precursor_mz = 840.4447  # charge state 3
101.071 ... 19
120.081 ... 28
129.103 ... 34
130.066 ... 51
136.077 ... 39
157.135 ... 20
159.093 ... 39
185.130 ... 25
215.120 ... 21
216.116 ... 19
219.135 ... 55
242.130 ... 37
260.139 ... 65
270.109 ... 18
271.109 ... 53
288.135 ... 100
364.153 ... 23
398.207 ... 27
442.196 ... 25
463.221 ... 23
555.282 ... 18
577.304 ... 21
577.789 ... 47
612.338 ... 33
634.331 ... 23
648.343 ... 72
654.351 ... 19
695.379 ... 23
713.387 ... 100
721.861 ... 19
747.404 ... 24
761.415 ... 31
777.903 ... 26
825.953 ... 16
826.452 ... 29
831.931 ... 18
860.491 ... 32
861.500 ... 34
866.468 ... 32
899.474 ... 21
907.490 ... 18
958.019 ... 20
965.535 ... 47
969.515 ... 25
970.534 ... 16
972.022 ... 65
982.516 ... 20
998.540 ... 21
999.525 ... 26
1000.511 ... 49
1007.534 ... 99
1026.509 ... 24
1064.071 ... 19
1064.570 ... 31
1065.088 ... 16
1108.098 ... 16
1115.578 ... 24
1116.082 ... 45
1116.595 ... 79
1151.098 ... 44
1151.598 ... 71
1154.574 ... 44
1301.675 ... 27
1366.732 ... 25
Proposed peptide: WTPGDKTLTPSEQLVGKVYEALS (very likely)
Formula: C114H179N27O37; Monoisotopic mass: 2518.2955 Da; Mass error: +6.6 ppm; Cleavages seen: 8 of 22; Residues whose order the peaks leave open: W1-T2, P3-L8, P10-L14, G16-V18, Y19-E20, L22-S23
Matched peaks:
m/z 288.135: b2
m/z 1116.595: y21++
m/z 1151.598: b21++ M+1
m/z 260.139: a2
m/z 219.135: y2
m/z 1000.511: b9
m/z 965.535: y9
m/z 1116.082: b20++ M+1
m/z 1151.098: b21++
m/z 159.093: immonium W
m/z 136.077: immonium Y
m/z 612.338: int. PGDKTL
m/z 866.468: y8
m/z 398.207: int. PGDK
m/z 777.903: b14++
m/z 442.196: int. PSEQ
m/z 969.515: b18++
m/z 1115.578: b20++
m/z 463.221: int. VYEA
m/z 364.153: int. YEA
m/z 899.474: b8
m/z 982.516: b9-H2O
m/z 101.071: immonium Q
m/z 654.351: int. PSEQLV
m/z 555.282: int. PSEQL
m/z 270.109: int. PGD

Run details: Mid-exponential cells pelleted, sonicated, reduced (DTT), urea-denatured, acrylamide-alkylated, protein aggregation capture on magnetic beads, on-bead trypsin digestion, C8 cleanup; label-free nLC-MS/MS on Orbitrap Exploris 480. Experimental condition: material: cells; genotype: wild type; treatment: electron donor: ethanol; dose: 20 mM; medium: sulfate basal medium with cobalt and vitamin B12; time: mid-exponential phase. The peptides come from proteins digested with trypsin. The instrument was Orbitrap Exploris 480, and the fragmentation method was HCD.